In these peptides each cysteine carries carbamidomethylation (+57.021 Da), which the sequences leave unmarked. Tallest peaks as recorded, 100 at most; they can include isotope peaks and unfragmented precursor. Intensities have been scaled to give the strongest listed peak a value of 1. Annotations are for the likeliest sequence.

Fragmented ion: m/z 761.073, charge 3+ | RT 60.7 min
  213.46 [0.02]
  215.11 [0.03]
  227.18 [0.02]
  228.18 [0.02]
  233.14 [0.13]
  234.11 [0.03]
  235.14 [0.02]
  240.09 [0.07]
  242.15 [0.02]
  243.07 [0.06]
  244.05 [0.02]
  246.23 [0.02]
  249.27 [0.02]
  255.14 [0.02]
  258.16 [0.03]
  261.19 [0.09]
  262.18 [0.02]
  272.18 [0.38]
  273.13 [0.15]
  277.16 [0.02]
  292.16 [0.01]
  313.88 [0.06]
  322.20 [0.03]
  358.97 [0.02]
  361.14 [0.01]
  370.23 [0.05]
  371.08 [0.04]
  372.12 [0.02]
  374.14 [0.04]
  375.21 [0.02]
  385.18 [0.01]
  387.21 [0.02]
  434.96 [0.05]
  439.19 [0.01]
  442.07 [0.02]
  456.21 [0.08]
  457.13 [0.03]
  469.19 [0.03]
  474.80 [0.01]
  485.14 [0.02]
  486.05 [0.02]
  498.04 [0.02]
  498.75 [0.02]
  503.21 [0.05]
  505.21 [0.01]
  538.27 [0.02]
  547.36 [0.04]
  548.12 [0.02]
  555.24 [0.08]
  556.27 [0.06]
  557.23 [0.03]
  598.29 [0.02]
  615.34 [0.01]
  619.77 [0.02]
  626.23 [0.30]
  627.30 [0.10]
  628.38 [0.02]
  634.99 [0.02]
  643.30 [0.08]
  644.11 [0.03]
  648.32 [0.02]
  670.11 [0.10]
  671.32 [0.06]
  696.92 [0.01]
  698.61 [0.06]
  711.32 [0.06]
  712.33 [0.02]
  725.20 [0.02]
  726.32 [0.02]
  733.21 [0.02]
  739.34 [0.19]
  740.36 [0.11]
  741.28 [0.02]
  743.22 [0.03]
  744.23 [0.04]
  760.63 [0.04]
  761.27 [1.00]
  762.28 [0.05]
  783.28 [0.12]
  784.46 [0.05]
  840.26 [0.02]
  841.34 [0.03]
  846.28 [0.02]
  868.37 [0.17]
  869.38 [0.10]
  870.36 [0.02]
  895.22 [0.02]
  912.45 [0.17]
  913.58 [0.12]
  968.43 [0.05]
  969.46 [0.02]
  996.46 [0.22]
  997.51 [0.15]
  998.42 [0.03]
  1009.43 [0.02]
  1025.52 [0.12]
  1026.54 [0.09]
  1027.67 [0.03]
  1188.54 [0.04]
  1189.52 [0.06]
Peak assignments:
- 313.88: b6++
- 322.20: y2
- 370.23: b7++
- 434.96: b8++
- 439.19: b4-NH3
- 456.21: b4
- 457.13: b4 13C
- 469.19: y3
- 498.75: b9++
- 547.36: b10++
- 555.24: b5
- 626.23: b6
- 627.30: b6 13C
- 643.30: y10++
- 670.11: y5
- 711.32: a7
- 739.34: b7
- 740.36: b7 13C
- 783.28: y6
- 784.46: y6 13C
- 868.37: b8
- 869.38: b8 13C
- 912.45: y7
- 996.46: b9
- 997.51: b9 13C
- 1025.52: y8
- 1026.54: y8 13C
- 1188.54: y9
Interpretation: RAIDVALEQPYLEINSFFR - confident
Modified residues: none
Elemental formula: C105H161N27O30
Explained intensity: 42%
Protein's organism: Bacillus subtilis
Specificity: one end was not made by the enzyme
Order not shown by the fragments: R1-D4, N15-S16, F18-R19

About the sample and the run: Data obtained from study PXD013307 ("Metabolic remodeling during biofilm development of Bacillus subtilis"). This sample is of Bacillus subtilis subsp. subtilis NCIB 3610 = ATCC 6051 = DSM 10 origin. Experimental condition: strain: NCIB 3610; material: pellicle biofilm cells; time: 28 h. Peptides were produced with trypsin as the protease. Fragmentation = HCD. Fragment masses are of low resolution, good to about 0.5 m/z.